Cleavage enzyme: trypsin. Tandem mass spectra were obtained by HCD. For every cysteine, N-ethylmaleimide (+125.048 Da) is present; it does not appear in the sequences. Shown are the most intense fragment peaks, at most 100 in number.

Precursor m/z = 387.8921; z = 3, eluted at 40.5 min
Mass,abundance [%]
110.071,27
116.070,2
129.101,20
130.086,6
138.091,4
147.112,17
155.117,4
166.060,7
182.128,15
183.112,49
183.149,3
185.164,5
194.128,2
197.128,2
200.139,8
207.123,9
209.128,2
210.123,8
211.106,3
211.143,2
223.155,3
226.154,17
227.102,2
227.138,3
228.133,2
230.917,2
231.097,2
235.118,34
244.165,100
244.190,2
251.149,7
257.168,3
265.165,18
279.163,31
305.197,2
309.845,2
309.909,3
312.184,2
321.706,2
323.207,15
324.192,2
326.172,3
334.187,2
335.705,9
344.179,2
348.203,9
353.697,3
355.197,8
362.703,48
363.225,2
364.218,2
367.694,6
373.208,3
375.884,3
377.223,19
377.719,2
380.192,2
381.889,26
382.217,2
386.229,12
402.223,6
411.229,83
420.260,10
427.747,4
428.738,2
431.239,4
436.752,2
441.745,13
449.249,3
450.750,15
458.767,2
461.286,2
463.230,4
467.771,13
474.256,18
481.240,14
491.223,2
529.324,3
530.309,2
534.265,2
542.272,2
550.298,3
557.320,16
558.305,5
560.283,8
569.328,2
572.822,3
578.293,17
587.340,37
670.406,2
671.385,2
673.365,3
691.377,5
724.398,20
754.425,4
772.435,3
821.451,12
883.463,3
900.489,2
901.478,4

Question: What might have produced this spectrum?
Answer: QVLPHLTEPK
Certainty: 0.99

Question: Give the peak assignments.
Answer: 147.112 -> y1, 244.165 -> y2, 373.208 -> y3, 474.256 -> y4, 587.340 -> y5, 724.398 -> y6, 362.703 -> y6++, 821.451 -> y7, 411.229 -> y7++, 467.771 -> y8++, 312.184 -> y8+++, 228.133 -> b2, 129.101 -> y1-H2O, 130.086 -> y1-NH3, 226.154 -> y2-H2O, 227.138 -> y2-NH3, 355.197 -> y3-H2O, 569.328 -> y5-H2O, 353.697 -> y6-H2O++, 402.223 -> y7-H2O++, 458.767 -> y8-H2O++, 210.123 -> b2-H2O, 211.106 -> b2-NH3, 323.207 -> b3-H2O, 324.192 -> b3-NH3, 420.260 -> b4-H2O, 557.320 -> b5-H2O, 558.305 -> b5-NH3, 279.163 -> b5-H2O++, 670.406 -> b6-H2O, 671.385 -> b6-NH3, 335.705 -> b6-H2O++, 772.435 -> b7-NH3, 386.229 -> b7-H2O++, 900.489 -> b8-H2O, 901.478 -> b8-NH3, 450.750 -> b8-H2O++, 200.139 -> a2, 381.889 -> p-H2O+++, 382.217 -> p-NH3+++, 183.149 -> internal LP-CO, 207.123 -> internal PH-CO, 211.143 -> internal LP, 223.155 -> internal HL-CO, 227.102 -> internal EP, 231.097 -> internal TE, 235.118 -> internal PH, 251.149 -> internal HL, 326.172 -> internal LTE-H2O, 344.179 -> internal LTE, 348.203 -> internal LPH, 449.249 -> internal PHLT, 461.286 -> internal LPHL, 481.240 -> internal HLTE, 578.293 -> internal PHLTE, 110.071 -> immonium H